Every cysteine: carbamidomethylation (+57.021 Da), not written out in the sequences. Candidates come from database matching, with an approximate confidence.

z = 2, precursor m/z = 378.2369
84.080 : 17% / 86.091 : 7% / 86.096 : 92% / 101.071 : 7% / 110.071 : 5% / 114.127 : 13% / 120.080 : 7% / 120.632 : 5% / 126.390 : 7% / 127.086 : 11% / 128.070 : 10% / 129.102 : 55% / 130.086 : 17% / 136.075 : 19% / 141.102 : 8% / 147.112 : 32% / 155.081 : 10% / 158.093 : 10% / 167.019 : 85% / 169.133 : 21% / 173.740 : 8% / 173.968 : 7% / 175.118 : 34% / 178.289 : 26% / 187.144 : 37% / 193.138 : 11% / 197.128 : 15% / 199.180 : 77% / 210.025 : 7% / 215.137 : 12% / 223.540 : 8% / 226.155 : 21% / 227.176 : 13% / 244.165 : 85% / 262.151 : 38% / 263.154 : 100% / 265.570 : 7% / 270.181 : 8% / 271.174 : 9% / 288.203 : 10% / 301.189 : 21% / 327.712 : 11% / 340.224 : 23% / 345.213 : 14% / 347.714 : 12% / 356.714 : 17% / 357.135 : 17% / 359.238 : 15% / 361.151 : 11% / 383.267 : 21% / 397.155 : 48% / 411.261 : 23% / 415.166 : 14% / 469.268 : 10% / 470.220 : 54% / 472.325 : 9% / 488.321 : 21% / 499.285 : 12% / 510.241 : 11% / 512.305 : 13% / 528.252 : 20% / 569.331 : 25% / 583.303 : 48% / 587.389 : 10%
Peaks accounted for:
84.080	immonium K-NH3
86.096	immonium L/I
128.070	b1
129.102	y1-H2O
130.086	y1-NH3
147.112	y1
226.155	y2-H2O
244.165	y2
340.224	b3
345.213	y3
383.267	a4
411.261	b4
512.305	b5
Leading candidate: (fo)-VIVATPK (confidence 0.90)
PTMs: formylation on the N-terminus | Theoretical neutral mass: 754.4589 Da | Precursor mass error: +0.5 ppm | Share of listed intensity explained: 29% | Bond coverage: 5 of 6 | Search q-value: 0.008 | Organism: Homo sapiens | Measured neutral mass: 754.459 Da | Residues the ladder does not order: I2-V3

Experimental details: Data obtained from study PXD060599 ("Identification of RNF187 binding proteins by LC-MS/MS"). The material is from Homo sapiens. Anti-Flag immunoprecipitation from transfected SSC lysates; SDS-PAGE, in-gel DTT/IAA reduction-alkylation, trypsin digestion, StageTip desalting; nano-LC (Easy-nLC 1200, C18 75 µm x 160 mm) on Orbitrap Fusion Lumos, DDA, HCD, label-free. For digestion, trypsin was used. The mass spectrometer used for acquisition was Orbitrap Fusion Lumos. Peaks come from MaxQuant's processed lists, in which most multiply charged fragments are given as 1+.